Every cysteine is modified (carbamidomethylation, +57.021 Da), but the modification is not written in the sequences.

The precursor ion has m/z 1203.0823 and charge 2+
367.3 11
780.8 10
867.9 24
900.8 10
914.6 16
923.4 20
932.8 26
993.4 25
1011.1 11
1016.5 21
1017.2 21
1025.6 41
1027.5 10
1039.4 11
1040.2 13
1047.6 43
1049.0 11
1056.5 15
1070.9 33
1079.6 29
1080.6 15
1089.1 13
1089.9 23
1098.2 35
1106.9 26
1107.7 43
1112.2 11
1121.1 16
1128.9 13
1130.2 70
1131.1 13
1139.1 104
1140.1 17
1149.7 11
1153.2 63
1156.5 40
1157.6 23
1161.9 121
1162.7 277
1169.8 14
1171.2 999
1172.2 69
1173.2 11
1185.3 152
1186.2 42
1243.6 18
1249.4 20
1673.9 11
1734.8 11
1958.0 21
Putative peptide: LLEGEESRLESGMQNM[+15.9949]SIHTK
Estimated probability: 75%
Other candidates: LLEGEESRLESGM[+15.9949]QNMSIHTK - 20%
The doubt is over which residue is modified.
Annotation, assuming the first:
m/z 1162.7: y10
m/z 1130.2: b20++
m/z 1025.6: y18++
m/z 1156.5: b10
m/z 1079.6: b19++
m/z 932.8: y16++
m/z 867.9: y15++
m/z 1089.9: y19++
m/z 1157.6: b10 M+1
m/z 1016.5: y18-H2O++
m/z 1249.4: y11
m/z 1243.6: b11

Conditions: This one is from Homo sapiens. The sample: material: cultured cells; health: colorectal cancer; mixed cell lines: SW480 (non-metastatic) and SW620 (metastatic). Enzymatic digestion was performed using trypsin. Note that the instrument was LTQ Orbitrap Velos. MS2 resolution: low (0.5 m/z tolerance).